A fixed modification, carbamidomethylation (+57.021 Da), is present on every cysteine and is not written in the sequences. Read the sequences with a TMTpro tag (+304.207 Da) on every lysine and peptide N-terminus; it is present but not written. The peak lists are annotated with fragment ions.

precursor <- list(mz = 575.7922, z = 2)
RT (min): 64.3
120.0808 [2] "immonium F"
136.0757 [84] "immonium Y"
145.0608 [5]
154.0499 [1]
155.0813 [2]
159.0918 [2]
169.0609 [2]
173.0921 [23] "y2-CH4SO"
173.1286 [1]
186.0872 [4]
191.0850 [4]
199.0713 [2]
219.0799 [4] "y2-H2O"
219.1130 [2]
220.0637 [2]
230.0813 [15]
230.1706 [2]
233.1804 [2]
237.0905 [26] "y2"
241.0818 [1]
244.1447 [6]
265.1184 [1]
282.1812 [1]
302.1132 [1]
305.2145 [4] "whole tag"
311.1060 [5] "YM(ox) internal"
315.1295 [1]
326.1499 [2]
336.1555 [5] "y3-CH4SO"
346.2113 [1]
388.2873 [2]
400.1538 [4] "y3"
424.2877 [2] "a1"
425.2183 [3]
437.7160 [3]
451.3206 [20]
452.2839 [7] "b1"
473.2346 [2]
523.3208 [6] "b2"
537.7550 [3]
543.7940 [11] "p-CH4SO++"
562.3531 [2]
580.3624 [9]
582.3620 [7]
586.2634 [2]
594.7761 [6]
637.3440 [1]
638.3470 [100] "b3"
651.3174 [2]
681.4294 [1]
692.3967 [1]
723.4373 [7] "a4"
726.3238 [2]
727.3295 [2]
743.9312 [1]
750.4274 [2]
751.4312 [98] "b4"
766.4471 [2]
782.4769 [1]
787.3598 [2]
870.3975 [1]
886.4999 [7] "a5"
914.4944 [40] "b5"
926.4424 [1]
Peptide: FADIYM(ox)A [95%]
Formula: C47[13C]7H80N8[15N]2O15S
Error: -0.2 ppm
Share of listed intensity explained: 76%
Cleavages seen: 5 of 6
Organism: Mus musculus
Neutral mass: 1149.570 Da
Cleavage: one end was not made by the enzyme

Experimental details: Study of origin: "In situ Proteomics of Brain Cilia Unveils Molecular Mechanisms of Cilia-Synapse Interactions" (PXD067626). The sample was taken from Mus musculus. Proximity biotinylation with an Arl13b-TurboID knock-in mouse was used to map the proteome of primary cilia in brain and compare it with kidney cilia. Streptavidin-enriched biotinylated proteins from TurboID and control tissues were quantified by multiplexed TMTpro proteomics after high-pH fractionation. Experimental condition: extract: streptavidin-enriched biotinylated proteins; fraction: fraction 6. The digestion used trypsin. Fragmentation: HCD.